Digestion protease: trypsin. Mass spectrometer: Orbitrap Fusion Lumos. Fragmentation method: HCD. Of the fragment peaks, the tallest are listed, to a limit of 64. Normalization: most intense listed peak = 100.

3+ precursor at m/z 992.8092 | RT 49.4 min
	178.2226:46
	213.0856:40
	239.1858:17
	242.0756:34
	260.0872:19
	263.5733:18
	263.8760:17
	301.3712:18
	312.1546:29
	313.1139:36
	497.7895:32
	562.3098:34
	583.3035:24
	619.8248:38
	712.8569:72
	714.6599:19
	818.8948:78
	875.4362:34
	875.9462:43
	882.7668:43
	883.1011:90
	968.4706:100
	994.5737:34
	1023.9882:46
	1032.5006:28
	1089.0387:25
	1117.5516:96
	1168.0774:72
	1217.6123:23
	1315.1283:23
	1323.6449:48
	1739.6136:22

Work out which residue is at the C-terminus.
Arginine [R].

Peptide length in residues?
28 amino acid residues.

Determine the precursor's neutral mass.
M = (m/z − 1.00728) × 3 = 2975.406 Da.

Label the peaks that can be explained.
[(994.57, "y(8)"), (497.79, "y(8)²⁺"), (562.31, "y(9)²⁺ +E"), (619.82, "y(10)²⁺ +D"), (712.86, "y(12)²⁺ +AD"), (818.89, "y(14)²⁺ +PD"), (875.44, "y(15)²⁺ +L"), (968.47, "y(17)²⁺ +GE"), (1032.50, "y(18)²⁺ +Q"), (1089.04, "y(19)²⁺ +L"), (1117.55, "y(20)²⁺ +G"), (1168.08, "y(21)²⁺ +T"), (1217.61, "y(22)²⁺ +V"), (1323.64, "y(24)²⁺ +PD"), (260.09, "b(3) +DGS"), (1023.99, "y(18)-NH3²⁺"), (1315.13, "y(24)-NH3²⁺"), (242.08, "b(3)-H2O"), (313.11, "b(4)-H2O"), (213.09, "internal PD"), (312.15, "internal PDV"), (583.30, "internal PDVTGL")]

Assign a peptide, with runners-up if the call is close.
{"DGSAPDVTGLQGELPDADDEPRLPEQVR": "99%"}

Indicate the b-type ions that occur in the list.
b3.

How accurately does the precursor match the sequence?
m/z calculated: 992.8109. Resulting error: -1.7 ppm.

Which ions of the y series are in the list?
y8, y9, y10, y12, y14, y15, y17, y18, y19, y20, y21, y22 and y24.

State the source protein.
Lysylphosphatidylglycerol biosynthesis bifunctional protein LysX (lysX, A0QYV1), residues 598 to 625.